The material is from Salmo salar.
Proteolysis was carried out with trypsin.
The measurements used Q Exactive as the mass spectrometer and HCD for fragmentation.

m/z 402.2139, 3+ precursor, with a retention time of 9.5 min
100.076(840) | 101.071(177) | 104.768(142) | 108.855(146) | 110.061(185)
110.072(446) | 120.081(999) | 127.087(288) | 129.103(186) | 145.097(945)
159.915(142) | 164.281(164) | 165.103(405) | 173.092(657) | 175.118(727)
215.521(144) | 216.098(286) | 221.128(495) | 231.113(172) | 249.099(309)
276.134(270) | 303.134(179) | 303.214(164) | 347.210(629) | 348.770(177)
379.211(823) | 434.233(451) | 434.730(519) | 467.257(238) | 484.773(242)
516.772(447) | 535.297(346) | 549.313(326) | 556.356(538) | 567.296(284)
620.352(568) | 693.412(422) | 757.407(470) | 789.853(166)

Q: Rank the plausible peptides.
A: ATFQHAVM[Oxidation]KR
Reliability: 0.99

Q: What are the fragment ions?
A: 101.071 (imm Q) | 110.072 (imm H) | 120.081 (imm F) | 145.097 (a2) | 173.092 (b2) | 175.118 (y1) | 276.134 (int(FQ)) | 303.214 (y2) | 347.210 (y6-CH4SO 2+) | 379.211 (y6 2+) | 434.730 (y7-NH3 2+) | 484.773 (y8-CH4SO 2+) | 516.772 (y8 2+) | 535.297 (y9-CH4SO 2+) | 549.313 (y4) | 556.356 (y5-CH4SO) | 567.296 (y9 2+) | 620.352 (y5) | 693.412 (y6-CH4SO) | 757.407 (y6)